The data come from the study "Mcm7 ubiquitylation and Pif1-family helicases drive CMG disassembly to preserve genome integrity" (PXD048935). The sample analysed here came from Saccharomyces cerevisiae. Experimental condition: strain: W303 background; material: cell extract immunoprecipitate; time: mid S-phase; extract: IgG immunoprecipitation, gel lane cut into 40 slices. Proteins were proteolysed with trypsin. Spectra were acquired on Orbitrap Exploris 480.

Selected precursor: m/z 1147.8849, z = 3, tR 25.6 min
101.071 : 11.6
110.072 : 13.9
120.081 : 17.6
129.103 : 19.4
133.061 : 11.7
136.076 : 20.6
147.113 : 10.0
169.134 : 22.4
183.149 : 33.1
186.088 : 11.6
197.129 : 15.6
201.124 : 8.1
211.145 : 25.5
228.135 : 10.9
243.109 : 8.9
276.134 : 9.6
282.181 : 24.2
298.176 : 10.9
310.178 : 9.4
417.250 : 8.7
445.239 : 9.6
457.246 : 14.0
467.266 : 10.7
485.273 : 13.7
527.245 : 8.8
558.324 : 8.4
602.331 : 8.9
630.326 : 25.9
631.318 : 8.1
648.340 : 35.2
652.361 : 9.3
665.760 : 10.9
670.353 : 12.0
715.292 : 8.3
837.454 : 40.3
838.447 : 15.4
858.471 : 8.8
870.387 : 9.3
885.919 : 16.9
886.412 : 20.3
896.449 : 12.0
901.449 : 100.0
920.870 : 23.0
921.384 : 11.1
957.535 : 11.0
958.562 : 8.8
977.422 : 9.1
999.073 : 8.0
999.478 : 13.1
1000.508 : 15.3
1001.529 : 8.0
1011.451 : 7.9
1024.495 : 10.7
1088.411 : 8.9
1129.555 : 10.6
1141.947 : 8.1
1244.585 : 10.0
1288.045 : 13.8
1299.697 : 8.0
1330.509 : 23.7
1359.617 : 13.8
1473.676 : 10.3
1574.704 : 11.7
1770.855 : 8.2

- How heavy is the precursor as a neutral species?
  Take the m/z, subtract 1.00728, multiply what remains by 3, and you get 3440.633 Da.

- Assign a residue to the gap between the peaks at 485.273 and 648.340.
  The residue matching the gap of 163.067 is tyrosine (Y), residue mass 163.063.

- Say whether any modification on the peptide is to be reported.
  Yes. What should be reported: oxidation on M25.

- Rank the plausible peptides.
  ENKLYPIVNLDEDQPVTNDDEVPSM[+15.9949]LFYK
Chance of being right: 98%
Alternatives: none in contention

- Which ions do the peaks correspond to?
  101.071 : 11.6 [Imm-Q]
110.072 : 13.9 [unassigned]
120.081 : 17.6 [Imm-F]
129.103 : 19.4 [y1-18]
133.061 : 11.7 [unassigned]
136.076 : 20.6 [Imm-Y]
147.113 : 10.0 [y1]
169.134 : 22.4 [internal-PV-28]
183.149 : 33.1 [internal-PI-28]
186.088 : 11.6 [unassigned]
197.129 : 15.6 [internal-PV]
201.124 : 8.1 [internal-VT]
211.145 : 25.5 [internal-PI]
228.135 : 10.9 [internal-NL]
243.109 : 8.9 [unassigned]
276.134 : 9.6 [unassigned]
282.181 : 24.2 [unassigned]
298.176 : 10.9 [internal-PVT]
310.178 : 9.4 [y2]
417.250 : 8.7 [unassigned]
445.239 : 9.6 [unassigned]
457.246 : 14.0 [y3]
467.266 : 10.7 [b4-18]
485.273 : 13.7 [b4]
527.245 : 8.8 [internal-PVTND]
558.324 : 8.4 [unassigned]
602.331 : 8.9 [unassigned]
630.326 : 25.9 [b5-18]
631.318 : 8.1 [b5-17]
648.340 : 35.2 [b5]
652.361 : 9.3 [unassigned]
665.760 : 10.9 [unassigned]
670.353 : 12.0 [unassigned]
715.292 : 8.3 [unassigned]
837.454 : 40.3 [y7-64]
838.447 : 15.4 [unassigned]
858.471 : 8.8 [b7]
870.387 : 9.3 [unassigned]
885.919 : 16.9 [y15(2+)]
886.412 : 20.3 [unassigned]
896.449 : 12.0 [unassigned]
901.449 : 100.0 [y7]
920.870 : 23.0 [unassigned]
921.384 : 11.1 [unassigned]
957.535 : 11.0 [b8]
958.562 : 8.8 [unassigned]
977.422 : 9.1 [unassigned]
999.073 : 8.0 [unassigned]
999.478 : 13.1 [unassigned]
1000.508 : 15.3 [y8]
1001.529 : 8.0 [unassigned]
1011.451 : 7.9 [unassigned]
1024.495 : 10.7 [unassigned]
1088.411 : 8.9 [unassigned]
1129.555 : 10.6 [y9]
1141.947 : 8.1 [unassigned]
1244.585 : 10.0 [y10]
1288.045 : 13.8 [unassigned]
1299.697 : 8.0 [b11]
1330.509 : 23.7 [unassigned]
1359.617 : 13.8 [y11]
1473.676 : 10.3 [y12]
1574.704 : 11.7 [y13]
1770.855 : 8.2 [unassigned]

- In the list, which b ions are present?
  b4, b5, b7, b8 and b11.

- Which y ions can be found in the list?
  y1, y2, y3, y7, y8, y9, y10, y11, y12, y13 and y15.

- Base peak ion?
  The peak at m/z 901.449 is y7: the last 7 residues (PSMLFYK), charge 1+.